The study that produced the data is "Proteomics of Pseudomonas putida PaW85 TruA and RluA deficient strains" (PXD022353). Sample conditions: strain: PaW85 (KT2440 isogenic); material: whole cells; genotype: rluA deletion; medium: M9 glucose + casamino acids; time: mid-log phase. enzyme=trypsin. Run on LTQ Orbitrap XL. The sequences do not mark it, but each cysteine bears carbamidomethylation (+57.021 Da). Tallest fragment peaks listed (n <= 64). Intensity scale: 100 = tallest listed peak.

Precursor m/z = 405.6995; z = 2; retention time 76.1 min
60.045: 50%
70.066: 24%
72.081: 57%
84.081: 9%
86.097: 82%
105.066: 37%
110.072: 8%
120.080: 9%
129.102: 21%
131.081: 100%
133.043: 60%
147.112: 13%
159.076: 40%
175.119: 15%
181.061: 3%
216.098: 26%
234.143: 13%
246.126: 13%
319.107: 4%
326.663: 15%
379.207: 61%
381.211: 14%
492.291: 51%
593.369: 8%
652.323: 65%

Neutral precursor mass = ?
809.384 Da, calculated as (m/z − 1.00728) × 2.

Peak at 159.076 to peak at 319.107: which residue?
Between the peaks lies a gap of 160.031, matching cysteine (C) with carbamidomethylation, for which the residue mass is 160.031.

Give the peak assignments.
60.045: a1; 86.097: imm(L/I); 120.080: imm(F); 131.081: a2; 133.043: imm(C(cam)); 159.076: b2; 175.119: y1; 319.107: b3; 326.663: y5^2; 379.207: y3; 492.291: y4; 652.323: y5

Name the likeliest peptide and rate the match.
SACLGFR
Confidence: firm

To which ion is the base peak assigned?
Peak at m/z 131.081, assigned a2: the first 2 residues (SA), charge 1+, minus CO.

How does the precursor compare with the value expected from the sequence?
The m/z should be 405.7000 in theory, so the error is -1.2 ppm.

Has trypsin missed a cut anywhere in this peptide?
No.